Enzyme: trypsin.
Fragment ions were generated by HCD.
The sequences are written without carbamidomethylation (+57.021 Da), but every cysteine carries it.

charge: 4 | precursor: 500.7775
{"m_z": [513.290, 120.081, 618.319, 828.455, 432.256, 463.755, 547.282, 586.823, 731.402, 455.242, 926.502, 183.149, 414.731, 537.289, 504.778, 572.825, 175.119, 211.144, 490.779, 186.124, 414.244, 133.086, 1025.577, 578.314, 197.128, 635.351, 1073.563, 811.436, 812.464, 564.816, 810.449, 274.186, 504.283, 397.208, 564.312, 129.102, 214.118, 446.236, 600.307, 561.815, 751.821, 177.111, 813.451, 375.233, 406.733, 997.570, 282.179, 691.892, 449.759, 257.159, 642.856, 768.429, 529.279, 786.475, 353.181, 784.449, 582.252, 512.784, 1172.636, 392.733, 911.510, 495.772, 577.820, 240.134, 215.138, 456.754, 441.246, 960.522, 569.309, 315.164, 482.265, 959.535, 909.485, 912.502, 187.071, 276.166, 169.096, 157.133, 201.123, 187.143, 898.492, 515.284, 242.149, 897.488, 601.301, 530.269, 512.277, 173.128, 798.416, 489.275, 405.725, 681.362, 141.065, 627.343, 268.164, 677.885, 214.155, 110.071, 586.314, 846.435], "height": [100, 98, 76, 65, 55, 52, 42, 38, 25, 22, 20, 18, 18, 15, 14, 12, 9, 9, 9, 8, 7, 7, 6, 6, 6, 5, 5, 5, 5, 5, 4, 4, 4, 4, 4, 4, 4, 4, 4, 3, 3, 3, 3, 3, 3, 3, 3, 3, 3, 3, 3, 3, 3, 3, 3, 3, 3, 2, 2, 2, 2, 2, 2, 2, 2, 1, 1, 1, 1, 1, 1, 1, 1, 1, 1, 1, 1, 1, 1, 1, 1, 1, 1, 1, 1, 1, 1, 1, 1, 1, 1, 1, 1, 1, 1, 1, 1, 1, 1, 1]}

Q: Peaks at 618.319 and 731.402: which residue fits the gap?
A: The observed gap, 113.083, agrees with the residue mass of leucine or isoleucine (L/I), 113.084.

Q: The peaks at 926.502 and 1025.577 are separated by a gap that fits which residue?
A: Observed difference: 99.075. Matching residue: valine (V). Residue mass: 99.068.

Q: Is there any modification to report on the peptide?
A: No, there is none to report.

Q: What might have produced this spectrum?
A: KERPTSLNVFPLADGTVR (secure)

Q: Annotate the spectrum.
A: {"Imm-F": 120.08, "internal SL-CO": 173.13, "y1": 175.12, "internal PL-CO": 183.15, "internal NV-CO": 186.12, "internal AD": 187.07, "internal SL": 201.12, "internal PL": 211.14, "internal NV": 214.12, "b2-H2O": 240.13, "y2-NH3": 257.16, "y2": 274.19, "internal PLA": 282.18, "internal SLN": 315.16, "y3": 375.23, "internal PLAD": 397.21, "y8-H2O^2+": 405.73, "b7^2+": 406.73, "b3": 414.24, "y8^2+": 414.73, "y4": 432.26, "b8-NH3^2+": 455.24, "b8^2+": 463.76, "b9-H2O^2+": 504.28, "b9-NH3^2+": 504.78, "b9^2+": 513.29, "y5": 547.28, "b10-H2O^2+": 577.82, "b10-NH3^2+": 578.31, "b10^2+": 586.82, "y6-H2O": 600.31, "y6": 618.32, "b11^2+": 635.35, "b6-H2O": 681.36, "b12^2+": 691.89, "y7": 731.40, "y8-H2O": 810.45, "y8-NH3": 811.44, "b7": 812.46, "y8": 828.46, "b8-NH3": 909.49, "b8": 926.50, "a9": 997.57, "b9": 1025.58, "b10": 1172.64}

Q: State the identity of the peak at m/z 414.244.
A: Ion: b3. m/z: 414.244. Corresponds to the first 3 residues (KER), charge 1+.

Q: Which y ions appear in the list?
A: y1, y2, y3, y4, y5, y6, y7 and y8.

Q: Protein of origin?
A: C-Jun-amino-terminal kinase-interacting protein 3 (MAPK8IP3, Q9UPT6), residues 202 to 219.

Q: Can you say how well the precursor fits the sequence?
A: The expected m/z is 500.7785, making the error -2.1 ppm.